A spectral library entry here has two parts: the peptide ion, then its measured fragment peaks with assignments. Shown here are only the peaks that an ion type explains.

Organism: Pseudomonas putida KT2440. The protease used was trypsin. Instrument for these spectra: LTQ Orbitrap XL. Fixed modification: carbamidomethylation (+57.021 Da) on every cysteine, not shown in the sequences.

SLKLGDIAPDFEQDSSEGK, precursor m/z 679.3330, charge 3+
173.128 ... 10 = a2
185.092 ... 9 = PD-CO internal
201.123 ... 5 = b2
204.133 ... 18 = y2
213.087 ... 47 = PD internal
507.237 ... 16 = y5
614.353 ... 27 = b6
619.761 ... 100 = y11 2+
622.260 ... 17 = y6
727.439 ... 30 = b7
733.287 ... 9 = y7-NH3
750.319 ... 18 = y7
798.472 ... 35 = b8
879.372 ... 25 = y8
1026.433 ... 25 = y9
1141.464 ... 24 = y10
1238.511 ... 47 = y11
Confidence in the match: 99%